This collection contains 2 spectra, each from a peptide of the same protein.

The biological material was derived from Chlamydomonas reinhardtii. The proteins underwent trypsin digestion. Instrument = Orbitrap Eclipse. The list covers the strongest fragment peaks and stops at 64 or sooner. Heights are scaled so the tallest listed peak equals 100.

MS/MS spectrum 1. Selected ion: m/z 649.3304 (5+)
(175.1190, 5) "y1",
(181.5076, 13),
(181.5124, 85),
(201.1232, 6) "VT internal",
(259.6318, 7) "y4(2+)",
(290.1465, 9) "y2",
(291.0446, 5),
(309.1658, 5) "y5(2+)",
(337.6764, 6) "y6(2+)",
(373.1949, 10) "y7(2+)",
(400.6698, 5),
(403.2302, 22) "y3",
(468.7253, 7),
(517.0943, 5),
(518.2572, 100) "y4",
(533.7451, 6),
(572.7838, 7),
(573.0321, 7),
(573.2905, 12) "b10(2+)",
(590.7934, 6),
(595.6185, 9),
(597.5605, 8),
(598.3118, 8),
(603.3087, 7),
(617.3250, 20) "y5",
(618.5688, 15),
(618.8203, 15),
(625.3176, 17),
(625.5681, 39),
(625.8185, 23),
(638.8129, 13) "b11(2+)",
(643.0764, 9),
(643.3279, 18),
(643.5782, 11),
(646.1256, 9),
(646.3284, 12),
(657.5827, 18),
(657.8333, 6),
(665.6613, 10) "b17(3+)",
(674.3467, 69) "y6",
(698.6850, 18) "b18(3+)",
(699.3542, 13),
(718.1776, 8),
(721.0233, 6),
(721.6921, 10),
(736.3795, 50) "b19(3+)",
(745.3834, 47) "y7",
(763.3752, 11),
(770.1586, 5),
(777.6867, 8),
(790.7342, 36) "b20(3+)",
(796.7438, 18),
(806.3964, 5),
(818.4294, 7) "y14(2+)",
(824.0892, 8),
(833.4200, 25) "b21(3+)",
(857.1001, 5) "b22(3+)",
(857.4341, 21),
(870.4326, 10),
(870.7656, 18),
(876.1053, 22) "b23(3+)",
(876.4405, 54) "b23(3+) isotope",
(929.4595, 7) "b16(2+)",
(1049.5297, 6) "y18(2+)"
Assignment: LPHLAM(ox)VTEHMPFSLHHVLYQAGVDLDR
How sure: 95%

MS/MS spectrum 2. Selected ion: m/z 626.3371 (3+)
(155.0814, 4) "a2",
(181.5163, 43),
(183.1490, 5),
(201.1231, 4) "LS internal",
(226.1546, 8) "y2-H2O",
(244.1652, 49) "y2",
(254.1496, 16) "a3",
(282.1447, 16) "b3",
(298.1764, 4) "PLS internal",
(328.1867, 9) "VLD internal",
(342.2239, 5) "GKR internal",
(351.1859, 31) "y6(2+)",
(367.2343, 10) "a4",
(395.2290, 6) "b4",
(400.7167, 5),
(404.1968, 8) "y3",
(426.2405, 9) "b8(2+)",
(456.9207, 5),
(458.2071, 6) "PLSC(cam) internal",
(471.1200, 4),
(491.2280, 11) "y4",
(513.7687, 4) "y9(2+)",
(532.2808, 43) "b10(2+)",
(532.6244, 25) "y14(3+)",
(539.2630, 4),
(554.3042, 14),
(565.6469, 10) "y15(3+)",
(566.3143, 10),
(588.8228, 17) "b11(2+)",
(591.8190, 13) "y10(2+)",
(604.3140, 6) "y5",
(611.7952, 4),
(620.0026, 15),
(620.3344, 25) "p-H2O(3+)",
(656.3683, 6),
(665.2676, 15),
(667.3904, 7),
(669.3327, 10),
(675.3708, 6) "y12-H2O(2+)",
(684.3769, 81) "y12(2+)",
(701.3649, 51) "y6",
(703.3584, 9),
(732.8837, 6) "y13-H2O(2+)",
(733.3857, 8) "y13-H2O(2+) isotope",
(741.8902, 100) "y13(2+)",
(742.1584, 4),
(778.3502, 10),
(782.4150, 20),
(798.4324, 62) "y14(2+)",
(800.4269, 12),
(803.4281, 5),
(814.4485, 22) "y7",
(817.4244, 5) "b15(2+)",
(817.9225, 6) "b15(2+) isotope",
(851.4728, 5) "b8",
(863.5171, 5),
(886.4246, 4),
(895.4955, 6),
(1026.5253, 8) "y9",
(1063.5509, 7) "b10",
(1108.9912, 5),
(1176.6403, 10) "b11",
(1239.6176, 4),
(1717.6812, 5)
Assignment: (pyro)-QAVLDGKRPDIPLSC(cam)PK
How sure: 99%

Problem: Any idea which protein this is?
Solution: Protein kinase domain-containing protein (CHLRE_08g384900v5, A0A2K3DIA9).

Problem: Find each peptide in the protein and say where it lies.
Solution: LPHLAMVTEHMPFSLHHVLYQAGVDLDR (115-142), QAVLDGKRPDIPLSCPK (250-266).

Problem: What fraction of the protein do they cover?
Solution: The peptides include 45 of the 300 residues of the protein (15%).